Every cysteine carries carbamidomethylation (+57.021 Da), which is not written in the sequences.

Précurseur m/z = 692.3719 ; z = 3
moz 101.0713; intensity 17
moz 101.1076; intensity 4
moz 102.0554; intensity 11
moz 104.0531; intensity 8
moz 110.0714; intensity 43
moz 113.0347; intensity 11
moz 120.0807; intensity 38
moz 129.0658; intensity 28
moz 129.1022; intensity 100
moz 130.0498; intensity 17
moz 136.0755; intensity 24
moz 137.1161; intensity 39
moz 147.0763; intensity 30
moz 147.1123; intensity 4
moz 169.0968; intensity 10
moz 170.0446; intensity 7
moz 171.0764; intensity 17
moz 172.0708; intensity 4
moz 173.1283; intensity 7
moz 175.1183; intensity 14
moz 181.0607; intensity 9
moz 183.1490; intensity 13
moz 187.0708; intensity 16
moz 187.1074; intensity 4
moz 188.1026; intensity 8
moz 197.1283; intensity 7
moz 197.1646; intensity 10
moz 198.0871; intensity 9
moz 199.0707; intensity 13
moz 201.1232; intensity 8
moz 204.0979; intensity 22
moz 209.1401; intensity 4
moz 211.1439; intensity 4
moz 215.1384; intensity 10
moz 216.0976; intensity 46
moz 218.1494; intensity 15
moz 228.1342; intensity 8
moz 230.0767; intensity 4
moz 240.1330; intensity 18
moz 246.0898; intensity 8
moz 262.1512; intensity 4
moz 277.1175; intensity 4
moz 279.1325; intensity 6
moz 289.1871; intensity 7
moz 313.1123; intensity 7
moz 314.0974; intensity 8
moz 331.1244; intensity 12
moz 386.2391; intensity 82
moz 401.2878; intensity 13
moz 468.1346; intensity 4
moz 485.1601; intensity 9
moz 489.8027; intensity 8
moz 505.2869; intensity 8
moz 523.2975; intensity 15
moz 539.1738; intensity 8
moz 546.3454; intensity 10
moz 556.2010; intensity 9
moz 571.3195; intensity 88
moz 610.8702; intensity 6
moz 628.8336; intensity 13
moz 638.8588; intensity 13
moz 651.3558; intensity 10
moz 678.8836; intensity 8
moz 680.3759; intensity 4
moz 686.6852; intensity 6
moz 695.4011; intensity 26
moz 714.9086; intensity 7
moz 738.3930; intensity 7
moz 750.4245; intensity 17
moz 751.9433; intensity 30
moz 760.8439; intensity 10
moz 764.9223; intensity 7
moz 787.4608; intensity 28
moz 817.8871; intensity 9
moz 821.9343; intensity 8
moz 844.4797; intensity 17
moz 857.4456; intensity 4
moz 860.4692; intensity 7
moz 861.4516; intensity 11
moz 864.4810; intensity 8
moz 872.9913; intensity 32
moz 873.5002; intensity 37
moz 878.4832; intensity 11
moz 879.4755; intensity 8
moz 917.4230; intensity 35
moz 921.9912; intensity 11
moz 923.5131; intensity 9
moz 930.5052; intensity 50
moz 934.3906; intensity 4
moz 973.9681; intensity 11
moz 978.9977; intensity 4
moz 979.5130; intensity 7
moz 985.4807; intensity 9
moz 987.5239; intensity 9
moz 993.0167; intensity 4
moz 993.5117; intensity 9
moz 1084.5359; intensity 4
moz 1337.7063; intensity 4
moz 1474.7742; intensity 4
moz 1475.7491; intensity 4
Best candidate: TNDGNAILREIQVQHPAAK
Probability: 0.99
Mods: none
Mass error: +0.9 ppm
Intensity explained: 51%
Bonds covered: 17 of 18
Species: Homo sapiens
Observed mass: 2074.094 Da
Order not fixed by the main ion series: R9-E10
Fragment assignments: 147.11: y_1 +K, 218.15: y_2 +A, 289.19: y_3 +A, 386.24: y_4 +P, 523.30: y_5 +H, 262.15: y_5++, 651.36: y_6 +Q, 750.42: y_7 +V, 878.48: y_8 +Q, 638.86: y_11++ +REI, 695.40: y_12++ +L, 751.94: y_13++ +I, 787.46: y_14++ +A, 844.48: y_15++ +N, 872.99: y_16++ +G, 930.51: y_17++ +D, 987.52: y_18++ +N, 216.10: b_2 +TN, 331.12: b_3 +D, 1084.54: b_10, 129.10: y_1-H2O, 201.12: y_2-NH3, 861.45: y_8-NH3, 864.48: y_16-NH3++, 921.99: y_17-NH3++, 198.09: b_2-H2O, 199.07: b_2-NH3, 313.11: b_3-H2O, 314.10: b_3-NH3, 485.16: b_5-NH3, 556.20: b_6-NH3, 188.10: a_2, 240.13: int PAA, 101.07: imm(Q), 101.11: imm(K), 102.06: imm(E), 110.07: imm(H), 873.50: y_16++ isotope

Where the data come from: Sample origin: Homo sapiens. Sample conditions: material: cell lysate; method: SILAC, Q Exactive; silac pair: MCF-10A vs MCF-7. How were the ions fragmented? By HCD.